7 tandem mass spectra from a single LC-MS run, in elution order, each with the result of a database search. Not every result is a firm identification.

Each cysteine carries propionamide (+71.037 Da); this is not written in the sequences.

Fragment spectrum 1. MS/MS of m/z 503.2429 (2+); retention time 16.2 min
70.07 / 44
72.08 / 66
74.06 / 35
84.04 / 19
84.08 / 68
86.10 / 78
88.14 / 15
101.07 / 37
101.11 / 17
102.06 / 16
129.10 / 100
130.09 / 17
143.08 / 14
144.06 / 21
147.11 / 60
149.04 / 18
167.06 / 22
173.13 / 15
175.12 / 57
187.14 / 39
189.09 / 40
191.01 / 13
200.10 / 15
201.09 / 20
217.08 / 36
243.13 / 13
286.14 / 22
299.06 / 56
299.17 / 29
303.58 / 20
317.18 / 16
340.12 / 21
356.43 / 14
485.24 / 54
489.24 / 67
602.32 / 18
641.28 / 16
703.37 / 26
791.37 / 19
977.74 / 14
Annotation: nothing assigned
Peptide matches: not identified

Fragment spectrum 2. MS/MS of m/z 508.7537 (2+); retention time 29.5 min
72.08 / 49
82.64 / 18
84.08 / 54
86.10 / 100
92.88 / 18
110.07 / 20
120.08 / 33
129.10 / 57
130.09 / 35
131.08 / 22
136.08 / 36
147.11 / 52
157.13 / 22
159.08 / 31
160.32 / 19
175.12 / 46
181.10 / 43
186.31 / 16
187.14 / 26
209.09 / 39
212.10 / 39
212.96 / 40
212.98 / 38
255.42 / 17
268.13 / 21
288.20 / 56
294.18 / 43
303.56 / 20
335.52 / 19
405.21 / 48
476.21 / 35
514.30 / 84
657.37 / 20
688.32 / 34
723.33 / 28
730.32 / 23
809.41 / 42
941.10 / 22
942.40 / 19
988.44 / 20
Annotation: nothing assigned
Peptide matches: no reliable match

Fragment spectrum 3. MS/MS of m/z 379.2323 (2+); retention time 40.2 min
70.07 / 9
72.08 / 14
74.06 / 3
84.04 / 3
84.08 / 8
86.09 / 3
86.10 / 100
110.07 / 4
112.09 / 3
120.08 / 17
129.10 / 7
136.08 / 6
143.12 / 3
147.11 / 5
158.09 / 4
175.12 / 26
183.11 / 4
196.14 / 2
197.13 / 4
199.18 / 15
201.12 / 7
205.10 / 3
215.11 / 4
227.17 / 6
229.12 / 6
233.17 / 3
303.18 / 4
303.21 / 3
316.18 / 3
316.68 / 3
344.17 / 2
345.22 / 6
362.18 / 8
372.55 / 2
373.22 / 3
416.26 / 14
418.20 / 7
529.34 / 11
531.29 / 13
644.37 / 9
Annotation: y1 +R = 175.12, y3 +AV = 345.22, y4 +A = 416.26, y5 +I = 529.34, y6 +D = 644.37, b2 +LD = 229.12, y1-NH3 = 158.09, a2 = 201.12, imm V = 72.08, imm L/I = 86.10, imm R-NH3 = 112.09
Peptide matches:
1. LDIAAVR 90%

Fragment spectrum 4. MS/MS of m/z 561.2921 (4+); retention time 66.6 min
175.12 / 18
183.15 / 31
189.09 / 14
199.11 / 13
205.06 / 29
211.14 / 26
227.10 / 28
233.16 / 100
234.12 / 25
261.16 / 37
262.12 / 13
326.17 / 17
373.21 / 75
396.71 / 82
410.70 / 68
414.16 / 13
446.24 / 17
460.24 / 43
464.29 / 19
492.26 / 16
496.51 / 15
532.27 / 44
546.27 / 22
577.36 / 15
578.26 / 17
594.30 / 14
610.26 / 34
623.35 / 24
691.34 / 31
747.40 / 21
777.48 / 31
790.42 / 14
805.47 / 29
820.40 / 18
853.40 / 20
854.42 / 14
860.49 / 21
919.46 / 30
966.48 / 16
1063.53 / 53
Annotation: nothing assigned
Peptide matches: not identified

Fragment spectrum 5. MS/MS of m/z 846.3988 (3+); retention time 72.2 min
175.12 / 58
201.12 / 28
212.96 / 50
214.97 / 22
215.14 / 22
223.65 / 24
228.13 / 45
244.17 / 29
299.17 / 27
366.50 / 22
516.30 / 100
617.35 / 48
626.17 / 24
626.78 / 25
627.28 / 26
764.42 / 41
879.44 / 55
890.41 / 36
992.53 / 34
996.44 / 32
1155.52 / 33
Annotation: nothing assigned
Peptide matches: none found

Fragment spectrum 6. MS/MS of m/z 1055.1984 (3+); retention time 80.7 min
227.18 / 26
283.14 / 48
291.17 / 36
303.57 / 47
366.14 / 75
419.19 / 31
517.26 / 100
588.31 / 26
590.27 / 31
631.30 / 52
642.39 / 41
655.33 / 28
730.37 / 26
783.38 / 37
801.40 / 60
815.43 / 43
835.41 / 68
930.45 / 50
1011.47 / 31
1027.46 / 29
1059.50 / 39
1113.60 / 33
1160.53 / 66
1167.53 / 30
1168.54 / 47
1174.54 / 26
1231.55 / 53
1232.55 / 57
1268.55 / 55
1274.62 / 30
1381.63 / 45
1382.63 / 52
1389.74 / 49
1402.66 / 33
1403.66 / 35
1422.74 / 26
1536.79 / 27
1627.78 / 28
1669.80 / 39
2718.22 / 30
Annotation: nothing assigned
Peptide matches: no reliable match

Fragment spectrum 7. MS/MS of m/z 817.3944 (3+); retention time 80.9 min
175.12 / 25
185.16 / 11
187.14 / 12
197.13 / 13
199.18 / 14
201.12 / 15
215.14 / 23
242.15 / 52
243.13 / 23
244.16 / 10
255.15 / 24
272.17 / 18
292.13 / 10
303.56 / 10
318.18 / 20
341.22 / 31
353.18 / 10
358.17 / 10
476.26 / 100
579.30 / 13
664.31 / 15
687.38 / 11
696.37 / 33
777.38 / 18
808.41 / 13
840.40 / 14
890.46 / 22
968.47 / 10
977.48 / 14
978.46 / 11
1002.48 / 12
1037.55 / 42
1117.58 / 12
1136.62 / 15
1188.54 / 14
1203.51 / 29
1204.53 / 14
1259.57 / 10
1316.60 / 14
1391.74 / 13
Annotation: nothing assigned
Peptide matches: unknown

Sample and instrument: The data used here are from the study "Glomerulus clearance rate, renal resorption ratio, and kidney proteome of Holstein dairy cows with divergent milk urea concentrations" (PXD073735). The sample analysed here came from Bos taurus. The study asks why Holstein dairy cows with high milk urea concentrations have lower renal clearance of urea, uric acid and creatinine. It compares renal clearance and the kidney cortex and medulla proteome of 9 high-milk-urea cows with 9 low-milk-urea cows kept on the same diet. Conditions of this sample: strain: German Holstein; material: kidney cortex and medulla; medium: total mixed ration, 15% crude protein. Peptides were produced with trypsin as the protease. MS used: Q Exactive HF.